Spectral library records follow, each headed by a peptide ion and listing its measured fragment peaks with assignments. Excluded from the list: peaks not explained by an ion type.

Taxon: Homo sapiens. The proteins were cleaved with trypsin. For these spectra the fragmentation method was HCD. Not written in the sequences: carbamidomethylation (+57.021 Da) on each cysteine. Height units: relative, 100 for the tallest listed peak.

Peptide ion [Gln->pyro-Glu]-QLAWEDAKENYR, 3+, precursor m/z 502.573
159.092 24 [immonium W]
175.119 2 [y1]
197.129 15 [a2]
225.124 6 [b2]
230.129 5 [int(AW-CO)]
258.124 12 [int(AW)]
268.166 4 [a3]
296.161 5 [b3]
316.132 2 [int(WE)]
355.186 4 [y5 2+]
390.704 19 [y6 2+]
404.188 12 [y9 3+]
427.868 12 [y10 3+]
448.218 29 [y7 2+]
452.225 4 [y3]
454.246 9 [a4]
482.240 8 [b4]
512.739 100 [y8 2+]
581.268 11 [y4]
596.767 3 [y9-H2O 2+]
597.267 7 [y9-NH3 2+]
605.779 60 [y9 2+]
641.298 31 [y10 2+]
709.369 3 [y5]
780.401 3 [y6]
895.434 4 [y7]
1024.465 3 [y8]
Assignment confidence: 99%

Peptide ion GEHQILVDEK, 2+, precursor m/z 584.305
102.055 22 [immonium E]
110.072 73 [immonium H]
129.103 68 [y1-H2O]
130.086 43 [y1-NH3]
147.113 77 [y1]
258.145 100 [y2-H2O]
266.126 29 [int(HQ)]
276.156 87 [y2]
306.120 33 [b3-H2O]
324.130 37 [b3]
391.185 28 [y3]
452.189 43 [b4]
490.251 21 [y4]
491.273 67 [y8 2+]
565.273 45 [b5]
603.336 22 [y5]
678.355 27 [b6]
716.419 37 [y6]
777.419 14 [b7]
827.450 18 [y7-NH3]
844.477 28 [y7]
892.452 24 [b8]
Assignment confidence: 99%